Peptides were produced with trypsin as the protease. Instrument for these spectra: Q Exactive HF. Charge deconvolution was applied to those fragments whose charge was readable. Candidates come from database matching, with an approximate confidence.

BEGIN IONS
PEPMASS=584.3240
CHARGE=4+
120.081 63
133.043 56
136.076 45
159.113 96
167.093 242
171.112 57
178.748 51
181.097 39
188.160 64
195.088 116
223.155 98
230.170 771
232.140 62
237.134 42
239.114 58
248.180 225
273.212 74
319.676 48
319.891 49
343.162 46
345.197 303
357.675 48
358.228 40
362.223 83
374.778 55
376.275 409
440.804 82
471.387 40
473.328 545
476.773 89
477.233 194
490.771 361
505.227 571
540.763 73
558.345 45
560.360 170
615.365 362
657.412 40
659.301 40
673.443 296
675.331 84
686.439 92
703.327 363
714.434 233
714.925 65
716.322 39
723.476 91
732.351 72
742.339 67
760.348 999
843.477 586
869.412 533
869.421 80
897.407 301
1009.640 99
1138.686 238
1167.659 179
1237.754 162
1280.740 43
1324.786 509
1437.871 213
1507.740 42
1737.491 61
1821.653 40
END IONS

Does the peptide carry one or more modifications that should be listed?
Yes. What should be reported: a TMT 6/10/11-plex tag on the N-terminus, carbamidomethylation on C2, a TMT 6/10/11-plex tag on K13 and a TMT 6/10/11-plex tag on K14.

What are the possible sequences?
  [TMT6plex]-DC[Carbamidomethyl]PTGHLSVEEFK[TMT6plex]K[TMT6plex] [almost certain]

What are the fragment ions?
| m/z | ion |
|---|---|
| 120.081 | F immonium |
| 133.043 | C(cam) immonium |
| 167.093 | int GH-CO |
| 195.088 | int GH |
| 230.170 | whole tag |
| 345.197 | b1 |
| 376.275 | y1 |
| 440.804 | y3(2+) |
| 477.233 | a2 |
| 505.227 | b2 |
| 675.331 | a4 |
| 703.327 | b4 |
| 732.351 | a5 |
| 742.339 | b5-H2O |
| 760.348 | b5 |
| 869.412 | a6 |
| 897.407 | b6 |
| 1009.640 | y4 |
| 1138.686 | y5 |
| 1237.754 | y6 |
| 1324.786 | y7 |
| 1437.871 | y8 |

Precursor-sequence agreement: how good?
The theoretical value, m/z 584.3237, yields a relative error of +0.5 ppm.

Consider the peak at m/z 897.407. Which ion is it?
Assignment for m/z 897.407: b6, i.e. the first 6 residues (DCPTGH), charge 1+.

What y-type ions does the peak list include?
y1, y3, y4, y5, y6, y7 and y8.

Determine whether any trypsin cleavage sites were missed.
The number of missed sites is 1: after K13.